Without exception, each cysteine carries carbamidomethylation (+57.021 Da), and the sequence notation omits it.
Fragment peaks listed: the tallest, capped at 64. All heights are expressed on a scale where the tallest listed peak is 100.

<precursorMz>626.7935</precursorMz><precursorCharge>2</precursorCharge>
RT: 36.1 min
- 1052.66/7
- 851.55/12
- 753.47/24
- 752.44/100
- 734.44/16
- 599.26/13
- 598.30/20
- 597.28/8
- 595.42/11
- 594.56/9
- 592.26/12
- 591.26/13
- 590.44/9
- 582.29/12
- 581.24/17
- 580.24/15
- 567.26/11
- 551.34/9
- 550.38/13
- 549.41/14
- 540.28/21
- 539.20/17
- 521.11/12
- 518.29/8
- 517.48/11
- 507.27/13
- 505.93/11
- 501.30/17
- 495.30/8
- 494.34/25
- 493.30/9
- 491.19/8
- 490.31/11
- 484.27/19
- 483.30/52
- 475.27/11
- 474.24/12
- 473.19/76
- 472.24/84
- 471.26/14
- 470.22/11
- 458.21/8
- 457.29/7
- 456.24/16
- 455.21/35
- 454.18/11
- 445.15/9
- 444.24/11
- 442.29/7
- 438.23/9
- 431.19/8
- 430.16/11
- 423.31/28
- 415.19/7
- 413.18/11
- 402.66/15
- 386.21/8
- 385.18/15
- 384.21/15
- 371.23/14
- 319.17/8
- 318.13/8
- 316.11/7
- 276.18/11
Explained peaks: 752.44 -> y6 | 483.30 -> y8^2 or b5-H2O | 423.31 -> y3 | 494.34 -> y4 | 753.47 -> y6 M+1 | 501.30 -> b5 | 734.44 -> y6-H2O | 384.21 -> b4-H2O | 851.55 -> y7 | 276.18 -> y2 | 495.30 -> y4 M+1 | 1052.66 -> y9
Top hit: EASNVEEAFTR
ID confidence: almost certain, 99%
PTMs: none
Mass error: -0.6 ppm
Observed mass: 1251.572 Da

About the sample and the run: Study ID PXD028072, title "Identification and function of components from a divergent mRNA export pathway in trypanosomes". Sample: Trypanosoma cruzi Dm28c. Experimental condition: strain: Dm28c; treatment: pull-down bait TceIF4AIII. Digestion protease: trypsin. Instrument of acquisition: LTQ Orbitrap XL ETD. Low-resolution MS/MS; allow 0.5 m/z on fragment masses.